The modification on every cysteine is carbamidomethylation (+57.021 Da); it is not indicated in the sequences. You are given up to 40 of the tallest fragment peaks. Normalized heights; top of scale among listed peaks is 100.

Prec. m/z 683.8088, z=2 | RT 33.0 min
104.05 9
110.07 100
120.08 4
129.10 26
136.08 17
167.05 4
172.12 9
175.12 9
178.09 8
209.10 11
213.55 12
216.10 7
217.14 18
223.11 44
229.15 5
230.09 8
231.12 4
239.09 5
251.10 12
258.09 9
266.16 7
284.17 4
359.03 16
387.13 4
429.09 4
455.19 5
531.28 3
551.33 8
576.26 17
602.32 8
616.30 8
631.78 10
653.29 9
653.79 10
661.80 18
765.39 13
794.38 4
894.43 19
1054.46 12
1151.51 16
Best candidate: TNPCEYATTGPR (confidence 0.99)
Modifications: only the fixed ones | Intensity explained: 24% | Backbone bonds with an ion: 7 of 11 | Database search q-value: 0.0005
Peak identities: 136.08 is imm. Y, 175.12 is y1, 216.10 is b2, 387.13 is PCE internal, 531.28 is y5, 576.26 is y10++, 602.32 is y6, 765.39 is y7, 894.43 is y8, 1054.46 is y9, 1151.51 is y10

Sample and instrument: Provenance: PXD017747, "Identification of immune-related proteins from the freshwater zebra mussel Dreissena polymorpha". The sample derives from Dreissena polymorpha. The digestion used trypsin. Spectra from Q Exactive HF.